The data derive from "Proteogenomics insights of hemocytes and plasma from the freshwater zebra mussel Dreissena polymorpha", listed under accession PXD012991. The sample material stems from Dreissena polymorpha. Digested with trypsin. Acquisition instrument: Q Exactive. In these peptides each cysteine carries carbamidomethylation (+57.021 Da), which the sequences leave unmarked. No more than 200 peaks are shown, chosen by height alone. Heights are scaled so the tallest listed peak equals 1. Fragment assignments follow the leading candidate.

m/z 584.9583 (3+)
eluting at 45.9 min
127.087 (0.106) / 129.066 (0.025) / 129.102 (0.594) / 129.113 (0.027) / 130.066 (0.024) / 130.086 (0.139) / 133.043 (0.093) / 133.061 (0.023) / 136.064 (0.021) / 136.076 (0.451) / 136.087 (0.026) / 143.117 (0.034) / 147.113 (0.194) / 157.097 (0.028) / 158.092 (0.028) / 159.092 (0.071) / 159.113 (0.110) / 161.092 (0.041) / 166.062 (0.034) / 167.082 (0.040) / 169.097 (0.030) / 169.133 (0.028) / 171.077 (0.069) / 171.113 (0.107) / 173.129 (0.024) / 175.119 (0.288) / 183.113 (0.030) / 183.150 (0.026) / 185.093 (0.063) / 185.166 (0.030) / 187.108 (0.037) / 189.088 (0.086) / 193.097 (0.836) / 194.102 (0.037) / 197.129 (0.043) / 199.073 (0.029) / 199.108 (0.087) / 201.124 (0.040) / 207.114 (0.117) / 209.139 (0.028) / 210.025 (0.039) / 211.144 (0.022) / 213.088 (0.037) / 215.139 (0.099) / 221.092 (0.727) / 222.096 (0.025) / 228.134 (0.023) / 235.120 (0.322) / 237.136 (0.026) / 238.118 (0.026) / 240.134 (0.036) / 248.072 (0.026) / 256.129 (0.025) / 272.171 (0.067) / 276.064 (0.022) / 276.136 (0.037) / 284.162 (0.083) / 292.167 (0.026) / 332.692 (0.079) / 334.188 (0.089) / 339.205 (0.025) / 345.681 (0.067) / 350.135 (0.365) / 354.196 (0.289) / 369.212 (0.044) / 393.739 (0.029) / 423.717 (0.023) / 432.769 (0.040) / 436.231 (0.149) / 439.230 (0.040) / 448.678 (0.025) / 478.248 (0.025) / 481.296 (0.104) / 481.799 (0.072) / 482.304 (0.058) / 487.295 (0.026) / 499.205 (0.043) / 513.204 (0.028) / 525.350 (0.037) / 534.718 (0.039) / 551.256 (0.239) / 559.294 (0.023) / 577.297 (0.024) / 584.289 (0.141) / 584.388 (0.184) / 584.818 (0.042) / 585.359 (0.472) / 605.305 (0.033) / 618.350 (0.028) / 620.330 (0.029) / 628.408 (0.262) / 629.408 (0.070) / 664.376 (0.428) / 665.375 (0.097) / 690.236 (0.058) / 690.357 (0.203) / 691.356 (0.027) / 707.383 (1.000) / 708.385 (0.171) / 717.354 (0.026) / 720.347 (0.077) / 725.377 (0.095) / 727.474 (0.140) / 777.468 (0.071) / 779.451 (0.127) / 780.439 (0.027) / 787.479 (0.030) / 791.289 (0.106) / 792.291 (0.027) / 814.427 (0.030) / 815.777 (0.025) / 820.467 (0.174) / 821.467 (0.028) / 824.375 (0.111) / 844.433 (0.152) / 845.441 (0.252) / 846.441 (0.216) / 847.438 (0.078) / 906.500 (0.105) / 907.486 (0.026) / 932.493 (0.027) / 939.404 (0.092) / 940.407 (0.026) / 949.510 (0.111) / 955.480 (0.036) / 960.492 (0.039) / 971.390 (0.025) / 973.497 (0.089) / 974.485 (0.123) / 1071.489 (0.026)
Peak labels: y1 (175.119), y3 (436.231), y4 (551.256), y4^2 (276.136), y6 (824.375), y7 (939.404), b2^2 (129.102), y1-17 (158.092), b3-17 (369.212), imm. R (129.113), imm. C(cam) (133.043), y7 isotope (940.407)
Candidate: KKEEISVDCLDFNR (prob. 0.90)
Calculated mass: 1751.8512 Da
Precursor error: +1.0 ppm
Matched intensity: 13%
From protein: Serine/threonine-protein phosphatase 2A 55 kDa regulatory subunit B (DPMN_098392, A0A9D4LEL6)
Protein positions: 447-460
Order not shown by the fragments: E3-V7, C9-L10, F12-N13